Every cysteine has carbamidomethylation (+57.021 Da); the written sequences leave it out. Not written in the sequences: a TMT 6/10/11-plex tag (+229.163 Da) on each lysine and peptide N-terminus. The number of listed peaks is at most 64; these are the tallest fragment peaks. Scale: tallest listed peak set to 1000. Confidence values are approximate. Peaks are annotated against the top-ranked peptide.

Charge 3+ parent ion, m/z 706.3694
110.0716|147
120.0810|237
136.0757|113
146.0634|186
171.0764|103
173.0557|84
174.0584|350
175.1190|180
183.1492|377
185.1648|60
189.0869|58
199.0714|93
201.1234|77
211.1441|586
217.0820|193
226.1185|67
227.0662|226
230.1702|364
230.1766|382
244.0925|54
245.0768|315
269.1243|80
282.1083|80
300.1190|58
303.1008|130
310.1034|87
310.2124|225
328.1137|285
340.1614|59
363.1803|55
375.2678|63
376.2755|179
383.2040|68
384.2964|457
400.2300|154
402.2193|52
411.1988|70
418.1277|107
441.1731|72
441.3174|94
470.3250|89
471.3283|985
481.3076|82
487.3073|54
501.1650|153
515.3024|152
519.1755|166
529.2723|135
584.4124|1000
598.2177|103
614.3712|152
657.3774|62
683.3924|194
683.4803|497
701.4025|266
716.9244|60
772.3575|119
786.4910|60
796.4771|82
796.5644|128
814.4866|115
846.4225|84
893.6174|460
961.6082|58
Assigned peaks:
y_1	175.1190
intact tag	230.1702
y_3-NH3	383.2040
y_3	400.2300
b_2	402.2193
a_3	487.3073
b_3	515.3024
y_4	529.2723
b_4	614.3712
b_5-H2O	683.3924
b_5	701.4025
y_7	772.3575
a_6	786.4910
b_6-H2O	796.4771
b_6	814.4866
Suggested sequence: DGLVSLLTTSEGADEPQR
How sure: 90%
Other contenders: none
Modifications: only the fixed ones | Molecular formula: C86[13C]4H150N23[15N]O34 | Theoretical neutral mass: 2116.0851 Da | Share of listed intensity explained: 18% | Cleavages seen: 9 of 17 | Species: Homo sapiens | Order taken from the database: D1-G2, L7-E11, G12-D14, P16-Q17

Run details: This sample is of Homo sapiens origin. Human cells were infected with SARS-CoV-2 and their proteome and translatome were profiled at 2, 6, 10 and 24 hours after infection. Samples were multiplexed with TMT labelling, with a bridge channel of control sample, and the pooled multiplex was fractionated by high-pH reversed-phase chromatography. Sample details: run type: fraction series; material: cells; fraction: 3. Enzyme: trypsin. Instrument used: Q Exactive HF. Fragmentation used: HCD.